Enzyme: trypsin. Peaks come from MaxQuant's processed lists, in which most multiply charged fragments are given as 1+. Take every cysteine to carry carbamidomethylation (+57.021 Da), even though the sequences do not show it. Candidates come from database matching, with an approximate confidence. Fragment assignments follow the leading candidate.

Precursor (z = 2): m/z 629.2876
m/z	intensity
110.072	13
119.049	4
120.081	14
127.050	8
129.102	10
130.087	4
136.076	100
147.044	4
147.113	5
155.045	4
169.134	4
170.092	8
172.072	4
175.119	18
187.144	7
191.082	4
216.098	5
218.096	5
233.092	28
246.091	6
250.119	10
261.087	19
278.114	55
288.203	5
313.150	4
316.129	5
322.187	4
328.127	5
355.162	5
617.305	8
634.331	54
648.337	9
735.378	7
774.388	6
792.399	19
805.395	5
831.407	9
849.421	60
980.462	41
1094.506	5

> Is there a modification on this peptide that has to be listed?
No, none to report.

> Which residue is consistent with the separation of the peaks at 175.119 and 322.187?
Delta = 147.068; match: phenylalanine (F) (residue mass 147.068).

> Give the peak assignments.
- 120.08: Imm-F
- 136.08: Imm-Y
- 175.12: y1
- 216.10: internal TN
- 218.10: internal NM-28
- 246.09: internal NM
- 250.12: a2
- 261.09: b2-17
- 278.11: b2
- 313.15: internal PTN
- 322.19: y2
- 617.31: y5-17
- 634.33: y5
- 735.38: y6
- 774.39: y7-18
- 792.40: y7
- 831.41: y8-18
- 849.42: y8
- 980.46: y9
- 1094.51: y10

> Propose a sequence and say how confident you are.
{"YNMGGTPTNFR": "99%"}